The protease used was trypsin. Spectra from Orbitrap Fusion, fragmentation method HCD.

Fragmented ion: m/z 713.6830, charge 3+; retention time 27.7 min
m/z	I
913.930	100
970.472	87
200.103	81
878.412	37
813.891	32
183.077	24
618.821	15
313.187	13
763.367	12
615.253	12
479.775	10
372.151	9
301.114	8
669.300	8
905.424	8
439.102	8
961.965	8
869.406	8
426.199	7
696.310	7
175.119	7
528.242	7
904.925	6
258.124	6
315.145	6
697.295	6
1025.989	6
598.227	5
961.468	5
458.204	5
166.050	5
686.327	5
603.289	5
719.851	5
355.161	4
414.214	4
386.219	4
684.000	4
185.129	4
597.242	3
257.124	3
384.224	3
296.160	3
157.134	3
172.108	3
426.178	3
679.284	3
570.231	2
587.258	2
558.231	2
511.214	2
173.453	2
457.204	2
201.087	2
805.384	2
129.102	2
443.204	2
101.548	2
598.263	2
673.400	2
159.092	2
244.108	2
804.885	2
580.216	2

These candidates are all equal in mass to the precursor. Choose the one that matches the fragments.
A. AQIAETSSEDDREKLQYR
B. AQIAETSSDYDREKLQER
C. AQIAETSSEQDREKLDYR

Option B: AQIAETSSDYDREKLQER. Looking at matched b and y ions, we get 10 for A, 14 for B and 10 for C.

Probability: 99%
Fragment assignments: y1 (175.119) | y5 (673.400) | y7++ (479.775) | y9++ (618.821) | y11++ (719.851) | y12++ (763.367) | y13++ (813.891) | y14++ (878.412) | y15++ (913.930) | y16++ (970.472) | b2 (200.103) | b3 (313.187) | b4 (384.224) | b12++ (669.300) | y3-H2O (414.214) | y13-H2O++ (804.885) | y13-NH3++ (805.384) | y14-H2O++ (869.406) | y15-H2O++ (904.925) | y15-NH3++ (905.424) | y16-H2O++ (961.468) | y16-NH3++ (961.965) | y17-NH3++ (1025.989) | b2-NH3 (183.077) | b3-NH3 (296.160) | a2 (172.108) | int IA-CO (157.134) | int IA (185.129) | int AE (201.087)